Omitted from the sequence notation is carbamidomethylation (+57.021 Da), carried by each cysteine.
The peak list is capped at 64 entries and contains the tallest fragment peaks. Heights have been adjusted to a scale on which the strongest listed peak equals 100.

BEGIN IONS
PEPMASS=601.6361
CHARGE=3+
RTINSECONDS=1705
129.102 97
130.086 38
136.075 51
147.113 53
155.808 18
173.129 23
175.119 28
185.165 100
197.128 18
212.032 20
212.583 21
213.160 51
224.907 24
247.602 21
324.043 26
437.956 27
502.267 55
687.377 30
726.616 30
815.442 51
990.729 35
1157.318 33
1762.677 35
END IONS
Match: VLEEGDTIMQGKPETR 90%
Modified residues: none; Molecular formula: C75H127N21O28S; Explained intensity: 36%; Backbone bonds with an ion: 5 of 15; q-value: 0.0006; Organism: Elysia crispata; Precursor neutral mass: 1801.886 Da; Order taken from the database: V1-L2, E3-M9, G11-K12, P13-T15
Fragment matches: 175.119 [y(1)] | 185.165 [a(2)] | 213.160 [b(2)] | 502.267 [y(4)] | 687.377 [y(6)] | 815.442 [y(7)]

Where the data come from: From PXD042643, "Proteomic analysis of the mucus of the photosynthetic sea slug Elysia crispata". This one is from Elysia crispata. Sample conditions: material: mucus; time: adult. Proteolysis: trypsin. The mass spectrometer used was Q Exactive, with HCD as the fragmentation method.